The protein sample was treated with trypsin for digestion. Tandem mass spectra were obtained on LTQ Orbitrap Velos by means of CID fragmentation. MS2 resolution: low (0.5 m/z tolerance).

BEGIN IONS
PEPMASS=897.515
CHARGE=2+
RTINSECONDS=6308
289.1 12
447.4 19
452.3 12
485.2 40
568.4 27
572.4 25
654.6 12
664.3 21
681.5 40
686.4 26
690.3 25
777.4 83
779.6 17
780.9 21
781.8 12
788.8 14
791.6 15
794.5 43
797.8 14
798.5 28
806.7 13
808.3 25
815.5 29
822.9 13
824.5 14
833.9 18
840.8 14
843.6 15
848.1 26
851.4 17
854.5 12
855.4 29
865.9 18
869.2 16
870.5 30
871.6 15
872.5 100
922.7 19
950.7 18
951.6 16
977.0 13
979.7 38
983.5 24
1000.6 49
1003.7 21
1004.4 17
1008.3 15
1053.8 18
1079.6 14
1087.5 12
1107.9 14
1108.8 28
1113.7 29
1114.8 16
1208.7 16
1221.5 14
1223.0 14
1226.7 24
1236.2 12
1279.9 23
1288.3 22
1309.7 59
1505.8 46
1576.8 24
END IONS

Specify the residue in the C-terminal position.
Lysine, written K.

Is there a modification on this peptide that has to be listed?
Nope.

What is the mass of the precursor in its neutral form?
Neutral mass = 2 × (m/z − 1.00728) = 1793.015 Da.

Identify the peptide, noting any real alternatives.
NVVALAILQGENSPVAAK [99%]

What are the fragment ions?
y(3) at 289.1 | y(5) at 485.2 | y(6) at 572.4 | y(7) at 686.4 | y(8) at 815.5 | y(9) at 872.5 | y(10) at 1000.6 | y(11) at 1113.7 | y(12) at 1226.7 | y(17)^2 at 840.8 | b(6) at 568.4 | b(7) at 681.5 | b(8) at 794.5 | b(9) at 922.7 | b(10) at 979.7 | b(11) at 1108.8 | b(13) at 1309.7 | b(15) at 1505.8 | b(16) at 1576.8 | y(9)-H2O at 854.5 | y(9)-NH3 at 855.4 | y(10)-NH3 at 983.5 | y(12)-H2O at 1208.7 | b(8)-NH3 at 777.4 | y(11) isotope at 1114.8